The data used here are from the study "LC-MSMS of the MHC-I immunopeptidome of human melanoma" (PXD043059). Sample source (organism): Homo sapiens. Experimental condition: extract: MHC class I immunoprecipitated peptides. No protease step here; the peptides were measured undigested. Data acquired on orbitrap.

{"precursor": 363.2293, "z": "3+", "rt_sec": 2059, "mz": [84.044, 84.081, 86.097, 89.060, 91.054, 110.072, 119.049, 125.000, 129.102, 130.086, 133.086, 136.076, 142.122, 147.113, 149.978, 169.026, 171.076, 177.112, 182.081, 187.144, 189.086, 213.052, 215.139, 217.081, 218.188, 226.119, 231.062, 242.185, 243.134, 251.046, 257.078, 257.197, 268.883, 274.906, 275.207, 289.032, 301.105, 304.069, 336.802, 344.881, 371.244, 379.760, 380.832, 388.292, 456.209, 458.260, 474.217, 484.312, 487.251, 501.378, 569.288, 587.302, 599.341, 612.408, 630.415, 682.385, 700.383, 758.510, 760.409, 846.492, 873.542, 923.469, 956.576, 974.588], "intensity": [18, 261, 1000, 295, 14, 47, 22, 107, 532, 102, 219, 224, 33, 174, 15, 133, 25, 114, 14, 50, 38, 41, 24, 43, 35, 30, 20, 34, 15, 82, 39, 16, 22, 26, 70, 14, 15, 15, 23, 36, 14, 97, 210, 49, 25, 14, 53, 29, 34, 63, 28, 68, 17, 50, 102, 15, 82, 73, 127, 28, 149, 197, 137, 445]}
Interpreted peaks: y1 +K (147.113) | y2 +K (275.207) | y3 +L (388.292) | y4 +L (501.378) | y5 +E (630.415) | y6 +K (758.510) | y6++ (379.760) | y7 +D (873.542) | y8 +T (974.588) | b2 +IT (215.139) | b4 +DK (458.260) | b5 +E (587.302) | b6 +L (700.383) | y1-H2O (129.102) | y1-NH3 (130.086) | y2-H2O (257.197) | y5-H2O (612.408) | y6-NH3++ (371.244) | y8-H2O (956.576) | b5-H2O (569.288) | a2 (187.144) | int. TD-CO (189.086) | int. TD (217.081) | int. LK (242.185) | int. EL (243.134) | int. TDKE (474.217) | int. KELL (484.312) | imm(E-H2O) (84.044) | imm(K-NH3) (84.081) | imm(L/I) (86.097)
Best hit: ITDKELLKK
How sure: near certain, 99%
PTMs: none
Precursor error: +1.1 ppm
Intensity explained: 62%
Bonds covered: 8 of 8
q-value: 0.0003
Species: Homo sapiens
Precursor neutral mass: 1086.666 Da